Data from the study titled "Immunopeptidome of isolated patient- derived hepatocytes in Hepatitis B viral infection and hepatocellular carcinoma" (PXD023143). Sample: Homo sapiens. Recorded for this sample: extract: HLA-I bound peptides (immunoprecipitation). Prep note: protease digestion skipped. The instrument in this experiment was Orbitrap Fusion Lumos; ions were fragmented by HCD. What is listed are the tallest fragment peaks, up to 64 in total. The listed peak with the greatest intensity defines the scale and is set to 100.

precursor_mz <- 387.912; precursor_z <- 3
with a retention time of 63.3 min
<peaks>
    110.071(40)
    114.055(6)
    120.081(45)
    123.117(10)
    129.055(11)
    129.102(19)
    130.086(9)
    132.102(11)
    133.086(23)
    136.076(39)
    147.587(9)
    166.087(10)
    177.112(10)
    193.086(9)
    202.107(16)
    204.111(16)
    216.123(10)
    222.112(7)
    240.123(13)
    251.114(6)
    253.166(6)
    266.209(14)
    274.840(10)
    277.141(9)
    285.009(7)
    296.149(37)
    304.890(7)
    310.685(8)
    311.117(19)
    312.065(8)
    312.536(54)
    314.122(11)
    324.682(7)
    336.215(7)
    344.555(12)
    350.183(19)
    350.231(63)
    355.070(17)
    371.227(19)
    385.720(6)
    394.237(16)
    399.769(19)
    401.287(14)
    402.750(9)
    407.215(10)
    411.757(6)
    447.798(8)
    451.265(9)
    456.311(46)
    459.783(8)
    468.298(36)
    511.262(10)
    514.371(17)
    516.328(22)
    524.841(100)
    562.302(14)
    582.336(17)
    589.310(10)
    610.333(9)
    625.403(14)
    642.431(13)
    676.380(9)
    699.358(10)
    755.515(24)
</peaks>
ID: (ac)-AHRLQIRLL
ID confidence: 99%
Formula: C52H92N18O12
Calculated monoisotopic mass: 1160.7142 Da
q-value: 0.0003
Protein match: Haloacid dehalogenase-like hydrolase domain-containing protein 3 (HDHD3, Q9BSH5)
Residues: 2-10
Protein's organism: Homo sapiens
Order not fixed by the main ion series: R7-L8
Assignments:
110.071: imm. H
114.055: b1
132.102: y1
204.111: b3^2+
251.114: b2
324.682: b5^2+
350.231: y8^3+
401.287: y3
407.215: b3
447.798: y7-NH3^2+
456.311: y7^2+
514.371: y4
516.328: y8-NH3^2+
524.841: y8^2+
625.403: y5-NH3
642.431: y5
755.515: y6